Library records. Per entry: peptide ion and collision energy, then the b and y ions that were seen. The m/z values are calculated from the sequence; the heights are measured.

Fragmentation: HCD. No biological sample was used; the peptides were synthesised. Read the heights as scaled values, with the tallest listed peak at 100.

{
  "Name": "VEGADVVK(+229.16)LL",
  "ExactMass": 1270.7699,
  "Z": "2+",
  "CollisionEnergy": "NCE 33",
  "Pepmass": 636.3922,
  "mz_values": [132.102, 229.118, 245.186, 286.140, 357.177, 472.204, 514.303, 522.337, 570.845, 571.272, 586.858, 602.444, 670.341, 701.512, 800.581, 915.608, 986.645, 1027.599, 1043.666, 1172.709],
  "intensity_values": [2, 65, 12, 51, 14, 35, 14, 5, 7, 17, 22, 99, 3, 100, 33, 44, 8, 4, 67, 5],
  "assignment": ["y1", "b2", "y2", "b3", "b4", "b5", "b8++", "y8++", "b9++", "b6", "y9++", "y3", "b7", "y4", "y5", "y6", "y7", "b8", "y8", "y9"]
}

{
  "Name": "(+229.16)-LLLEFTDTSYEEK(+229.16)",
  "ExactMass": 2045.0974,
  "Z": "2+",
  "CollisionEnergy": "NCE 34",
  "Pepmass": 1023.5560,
  "mz_values": [343.254, 376.276, 456.338, 505.318, 569.422, 634.361, 698.465, 797.424, 845.533, 884.456, 985.504, 1061.608, 1100.531, 1201.579, 1348.647, 1477.690, 1590.774, 1703.858],
  "intensity_values": [100, 77, 88, 35, 59, 18, 92, 10, 30, 28, 56, 49, 23, 40, 36, 27, 12, 10],
  "assignment": ["b1", "y1", "b2", "y2", "b3", "y3", "b4", "y4", "b5", "y5", "y6", "b7", "y7", "y8", "y9", "y10", "y11", "y12"]
}

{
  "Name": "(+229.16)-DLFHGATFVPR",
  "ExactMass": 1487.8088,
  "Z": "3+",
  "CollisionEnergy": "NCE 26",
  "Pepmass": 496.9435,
  "mz_values": [175.119, 272.172, 310.182, 345.197, 371.240, 371.708, 400.219, 435.737, 442.741, 458.281, 486.261, 518.309, 559.795, 572.817, 605.350, 609.329, 619.356, 690.393, 742.409, 747.415, 884.474],
  "intensity_values": [4, 8, 1, 10, 8, 59, 62, 36, 29, 21, 12, 22, 5, 3, 100, 4, 40, 26, 4, 94, 4],
  "assignment": ["y1", "y2", "y5++", "b1", "y3", "b4++", "b5++", "b6++", "y8++", "b2", "b7++", "y4", "b8++", "y10++", "b3", "b9++", "y5", "y6", "b4", "y7", "y8"]
}

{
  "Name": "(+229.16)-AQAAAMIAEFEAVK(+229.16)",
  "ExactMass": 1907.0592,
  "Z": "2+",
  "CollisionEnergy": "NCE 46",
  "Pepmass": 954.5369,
  "mz_values": [301.207, 376.276, 429.266, 475.344, 500.303, 546.381, 571.340, 642.377, 675.424, 773.418, 822.492, 886.502, 957.539, 1022.572, 1086.582],
  "intensity_values": [80, 63, 100, 21, 79, 19, 87, 98, 5, 57, 5, 14, 9, 2, 5],
  "assignment": ["b1", "y1", "b2", "y2", "b3", "y3", "b4", "b5", "y4", "b6", "y5", "b7", "b8", "y7", "b9"]
}

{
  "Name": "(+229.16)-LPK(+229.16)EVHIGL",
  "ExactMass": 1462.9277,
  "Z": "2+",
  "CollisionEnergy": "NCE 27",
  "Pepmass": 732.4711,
  "mz_values": [302.207, 343.254, 439.266, 463.807, 513.342, 538.335, 561.348, 581.871, 638.413, 666.924, 797.565, 926.608, 1025.676, 1121.688],
  "intensity_values": [1, 31, 9, 4, 7, 3, 10, 85, 100, 21, 1, 6, 6, 25],
  "assignment": ["y3", "b1", "y4", "b4++", "b5++", "y5", "y8++", "b6++", "b7++", "b8++", "b3", "b4", "b5", "y8"]
}

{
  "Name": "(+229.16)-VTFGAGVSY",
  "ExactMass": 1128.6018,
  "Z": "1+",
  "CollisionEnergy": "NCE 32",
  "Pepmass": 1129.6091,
  "mz_values": [269.113, 329.239, 430.286, 553.262, 577.355, 634.376, 700.330, 705.413, 762.435, 801.378, 861.503, 948.535],
  "intensity_values": [4, 50, 53, 1, 38, 59, 2, 56, 100, 3, 67, 28],
  "assignment": ["y2", "b1", "b2", "y6", "b3", "b4", "y7", "b5", "b6", "y8", "b7", "b8"]
}

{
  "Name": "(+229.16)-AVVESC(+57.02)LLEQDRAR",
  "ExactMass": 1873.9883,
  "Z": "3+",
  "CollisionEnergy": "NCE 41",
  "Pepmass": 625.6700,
  "mz_values": [175.119, 201.632, 246.156, 259.146, 301.207, 323.175, 387.696, 400.276, 402.257, 444.238, 499.344, 500.780, 517.284, 580.796, 624.312, 628.387, 645.343, 688.833, 715.419, 738.367, 774.385, 787.901, 815.427, 850.946, 875.449, 887.469, 988.534, 1000.553, 1101.618, 1160.584, 1247.616, 1376.659, 1473.746, 1475.727],
  "intensity_values": [61, 100, 47, 5, 53, 23, 6, 92, 37, 8, 94, 7, 4, 5, 22, 74, 7, 6, 48, 14, 7, 9, 6, 5, 41, 5, 12, 2, 4, 1, 2, 2, 2, 1],
  "assignment": ["y1", "y3++", "y2", "y4++", "b1", "y5++", "y6++", "b2", "y3", "y7++", "b3", "y8++", "y4", "y9++", "y10++", "b4", "y5", "y11++", "b5", "y12++", "y6", "y13++", "b12++", "b13++", "b6", "y7", "b7", "y8", "b8", "y9", "y10", "y11", "b11", "y12"]
}

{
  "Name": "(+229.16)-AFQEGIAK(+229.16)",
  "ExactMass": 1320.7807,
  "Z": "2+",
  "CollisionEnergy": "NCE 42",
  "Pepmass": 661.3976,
  "mz_values": [301.207, 376.276, 447.313, 448.276, 576.334, 617.418, 705.377, 746.461, 762.398, 874.520, 875.482, 946.520, 1021.588],
  "intensity_values": [100, 78, 65, 47, 42, 57, 32, 22, 57, 12, 29, 14, 15],
  "assignment": ["b1", "y1", "y2", "b2", "b3", "y4", "b4", "y5", "b5", "y6", "b6", "b7", "y7"]
}

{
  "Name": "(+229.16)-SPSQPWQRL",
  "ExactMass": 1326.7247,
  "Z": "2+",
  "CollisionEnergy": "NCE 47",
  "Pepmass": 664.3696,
  "mz_values": [132.102, 288.203, 317.202, 414.255, 416.262, 501.287, 602.341, 629.346, 699.394, 726.398, 827.452, 914.484, 1011.537],
  "intensity_values": [5, 17, 87, 2, 7, 45, 12, 100, 24, 2, 3, 5, 17],
  "assignment": ["y1", "y2", "b1", "b2", "y3", "b3", "y4", "b4", "y5", "b5", "y6", "y7", "y8"]
}

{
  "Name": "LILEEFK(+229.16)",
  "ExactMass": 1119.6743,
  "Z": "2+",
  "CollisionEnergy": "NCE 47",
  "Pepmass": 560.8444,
  "mz_values": [227.175, 376.276, 523.344, 652.387, 781.429, 894.513],
  "intensity_values": [54, 100, 62, 35, 18, 8],
  "assignment": ["b2", "y1", "y2", "y3", "y4", "y5"]
}

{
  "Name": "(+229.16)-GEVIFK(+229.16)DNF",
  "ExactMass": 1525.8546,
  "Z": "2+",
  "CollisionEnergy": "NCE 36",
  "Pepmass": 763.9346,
  "mz_values": [166.086, 287.192, 416.234, 515.303, 566.860, 624.374, 628.387, 681.395, 752.414, 775.455, 899.482, 1012.567, 1111.635, 1240.677],
  "intensity_values": [2, 17, 72, 77, 21, 100, 74, 25, 34, 36, 47, 27, 18, 6],
  "assignment": ["y1", "b1", "b2", "b3", "b6++", "b7++", "b4", "b8++", "y4", "b5", "y5", "y6", "y7", "y8"]
}